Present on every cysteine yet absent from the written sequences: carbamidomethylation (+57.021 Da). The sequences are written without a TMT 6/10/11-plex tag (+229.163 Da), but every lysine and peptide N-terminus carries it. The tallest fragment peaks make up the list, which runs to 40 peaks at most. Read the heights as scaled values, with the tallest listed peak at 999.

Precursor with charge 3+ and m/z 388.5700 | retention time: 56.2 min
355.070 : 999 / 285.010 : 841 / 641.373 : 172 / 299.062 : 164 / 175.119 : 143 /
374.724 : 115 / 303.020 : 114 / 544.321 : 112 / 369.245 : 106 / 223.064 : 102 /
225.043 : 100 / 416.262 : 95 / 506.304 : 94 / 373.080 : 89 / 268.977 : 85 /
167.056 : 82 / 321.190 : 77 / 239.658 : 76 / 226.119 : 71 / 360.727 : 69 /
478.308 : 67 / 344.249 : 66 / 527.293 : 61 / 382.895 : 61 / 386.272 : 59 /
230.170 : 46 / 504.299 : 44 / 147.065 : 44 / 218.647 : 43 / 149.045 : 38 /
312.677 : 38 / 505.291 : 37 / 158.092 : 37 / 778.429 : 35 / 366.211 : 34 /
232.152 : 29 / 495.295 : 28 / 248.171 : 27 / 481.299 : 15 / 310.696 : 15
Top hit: RHPQLQR (near certain, 99%)
Modified residues: only the fixed ones | Chemical formula: C47[13C]4H87N18[15N]O12 | Theoretical neutral mass: 1162.6886 Da | Precursor mass error: -0.4 ppm | Explained intensity: 27% | Bond coverage: 5 of 6 | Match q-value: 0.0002 | Taxon: Homo sapiens
Peak annotations:
158.092,y1-17
175.119,y1
230.170,tag ion
310.696,b3(2+)
312.677,y5-17(2+)
321.190,y5(2+)
366.211,b4-17(2+)
374.724,b4(2+)
382.895,precursor-17(3+)
386.272,b1
416.262,y3
495.295,b6(2+)
506.304,b2-17
527.293,y4-17
544.321,y4
641.373,y5
778.429,y6

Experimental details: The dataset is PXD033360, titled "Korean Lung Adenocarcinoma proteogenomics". Material from Homo sapiens was analysed. Recorded for this sample: material: lung tissue; clinical group: never-smoker lung adenocarcinoma without EGFR or ALK alteration; extract: tryptic peptides, high-pH reversed-phase fraction, global proteome; fraction: 9. Enzyme: trypsin. Spectra from Q Exactive, fragmentation method HCD.